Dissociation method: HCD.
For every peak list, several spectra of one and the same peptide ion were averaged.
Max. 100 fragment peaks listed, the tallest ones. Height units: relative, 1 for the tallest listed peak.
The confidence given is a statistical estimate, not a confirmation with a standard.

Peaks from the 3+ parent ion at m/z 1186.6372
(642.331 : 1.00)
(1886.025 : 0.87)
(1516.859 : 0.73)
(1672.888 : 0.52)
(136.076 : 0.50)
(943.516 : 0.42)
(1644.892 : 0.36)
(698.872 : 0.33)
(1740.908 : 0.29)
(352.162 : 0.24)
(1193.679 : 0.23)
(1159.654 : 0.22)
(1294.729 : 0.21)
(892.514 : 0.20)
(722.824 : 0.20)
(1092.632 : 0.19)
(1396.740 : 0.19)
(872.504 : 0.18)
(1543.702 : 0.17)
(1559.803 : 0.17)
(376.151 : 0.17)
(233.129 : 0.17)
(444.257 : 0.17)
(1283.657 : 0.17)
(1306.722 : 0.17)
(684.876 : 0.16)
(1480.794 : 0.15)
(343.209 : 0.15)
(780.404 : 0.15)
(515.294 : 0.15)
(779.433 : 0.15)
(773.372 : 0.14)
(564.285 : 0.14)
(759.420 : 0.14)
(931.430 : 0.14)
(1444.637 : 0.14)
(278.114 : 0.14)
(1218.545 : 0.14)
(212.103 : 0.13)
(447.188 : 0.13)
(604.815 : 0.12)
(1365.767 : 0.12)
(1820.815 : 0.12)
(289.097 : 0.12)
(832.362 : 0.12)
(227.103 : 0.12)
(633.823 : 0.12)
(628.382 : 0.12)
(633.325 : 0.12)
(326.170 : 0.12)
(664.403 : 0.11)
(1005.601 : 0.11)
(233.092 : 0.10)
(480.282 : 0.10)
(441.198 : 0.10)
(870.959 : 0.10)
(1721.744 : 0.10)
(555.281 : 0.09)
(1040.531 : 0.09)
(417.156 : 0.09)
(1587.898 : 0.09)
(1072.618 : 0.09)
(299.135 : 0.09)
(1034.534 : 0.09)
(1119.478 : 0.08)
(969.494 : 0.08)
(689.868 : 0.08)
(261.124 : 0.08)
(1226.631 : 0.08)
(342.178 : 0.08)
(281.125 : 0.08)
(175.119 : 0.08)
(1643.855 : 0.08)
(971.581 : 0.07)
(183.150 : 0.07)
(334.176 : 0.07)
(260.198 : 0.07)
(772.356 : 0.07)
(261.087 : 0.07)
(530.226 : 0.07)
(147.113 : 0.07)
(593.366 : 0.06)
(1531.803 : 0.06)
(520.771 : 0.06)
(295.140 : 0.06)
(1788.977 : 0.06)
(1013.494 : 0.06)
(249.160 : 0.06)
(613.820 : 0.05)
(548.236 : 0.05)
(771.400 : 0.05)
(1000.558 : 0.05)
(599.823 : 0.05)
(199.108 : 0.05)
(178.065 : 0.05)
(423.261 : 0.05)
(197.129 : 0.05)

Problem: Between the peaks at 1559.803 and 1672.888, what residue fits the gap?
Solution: gap=113.085; residue=leucine or isoleucine (L/I); residue mass=113.084

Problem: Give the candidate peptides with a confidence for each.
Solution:
1) C[Carbamidomethyl]QQVTRPVASVGLYIPGGSAPLFSTVLMLATPAR (confidence 0.99)

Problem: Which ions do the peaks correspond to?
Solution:
imm Y	136.076
y1	175.119
internal PV	197.129
internal TP	199.108
internal PGG	212.103
b2	289.097
internal PGGS	299.135
internal GLY	334.176
y3	343.209
b3	417.156
y4	444.257
y5	515.294
b9++	520.771
b10-H2O++	555.281
b10++	564.285
b11-H2O++	604.815
b11++	613.820
y6	628.382
b12-H2O++	633.325
b12-NH3++	633.823
b12++	642.331
b13-H2O++	689.868
b13++	698.872
y7	759.420
b14-H2O++	771.400
b6	773.372
b14++	780.404
y8	872.504
y19++	943.516
b8	969.494
y9	971.581
b9	1040.531
y10	1072.618
y11	1159.654
b11	1226.631
b12	1283.657
y12	1306.722
b13	1396.740
y14	1516.859
a14	1531.803
b14	1559.803
y15	1587.898
a15	1644.892
b15	1672.888
y18	1788.977
y19	1886.025

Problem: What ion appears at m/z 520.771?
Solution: The ion observed at m/z 520.771 is b9++. It represents the first 9 residues (CQQVTRPVA), charge 2+.

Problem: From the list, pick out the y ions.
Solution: y1, y3, y4, y5, y6, y7, y8, y9, y10, y11, y12, y14, y15, y18 and y19.

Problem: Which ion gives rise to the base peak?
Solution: What appears at m/z 642.331 is b12++, namely the first 12 residues (CQQVTRPVASVG), charge 2+.

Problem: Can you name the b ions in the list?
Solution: b2, b3, b6, b8, b9, b10, b11, b12, b13, b14 and b15.